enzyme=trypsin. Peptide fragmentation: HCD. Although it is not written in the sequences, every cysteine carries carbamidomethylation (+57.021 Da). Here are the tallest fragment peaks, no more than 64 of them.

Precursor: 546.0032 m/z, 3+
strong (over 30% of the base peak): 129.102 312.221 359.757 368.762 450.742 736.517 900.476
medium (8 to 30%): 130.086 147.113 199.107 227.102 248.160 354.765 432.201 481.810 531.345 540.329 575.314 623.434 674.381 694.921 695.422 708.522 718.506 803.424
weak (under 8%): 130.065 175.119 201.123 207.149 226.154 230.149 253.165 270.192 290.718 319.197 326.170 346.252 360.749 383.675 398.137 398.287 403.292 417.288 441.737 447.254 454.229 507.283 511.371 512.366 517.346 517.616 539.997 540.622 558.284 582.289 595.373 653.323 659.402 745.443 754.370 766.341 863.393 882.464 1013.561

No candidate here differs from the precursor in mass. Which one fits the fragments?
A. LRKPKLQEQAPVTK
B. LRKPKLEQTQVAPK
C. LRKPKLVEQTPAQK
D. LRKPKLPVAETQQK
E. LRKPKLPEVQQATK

The answer is LRKPKLPEVQQATK, option E. Totals of matched b and y ions: 14 for A, 12 for B, 12 for C, 14 for D and 24 for E.

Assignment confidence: high
Fragment matches: 450.74 = y8++, 900.48 = y8, 368.76 = b6++, 359.76 = b6-H2O++, 736.52 = b6, 312.22 = b5++, 129.10 = y1-H2O, 623.43 = b5, 674.38 = y6, 803.42 = y7, 708.52 = a6, 227.10 = internal PE, 147.11 = y1, 540.33 = precursor-NH3+++, 718.51 = b6-H2O, 575.31 = y5, 130.09 = y1-NH3, 481.81 = b8++, 248.16 = y2, 531.35 = b9++, 695.42 = b12++ iso1, 694.92 = b12++, 199.11 = internal PE-CO, 253.17 = b2-NH3, 447.25 = y4, 540.00 = precursor-H2O+++, 595.37 = b10++, 441.74 = y8-H2O++, 398.29 = b3, 507.28 = y9++, 659.40 = b11++, 226.15 = internal KP, 417.29 = b7++, 326.17 = internal PEV, 745.44 = b13++, 653.32 = internal PEVQQA, 270.19 = b2, 1013.56 = y9, 319.20 = y3, 882.46 = y8-H2O, 230.15 = y2-H2O, 582.29 = internal PEVQQ, 558.28 = y5-NH3, 454.23 = internal PEVQ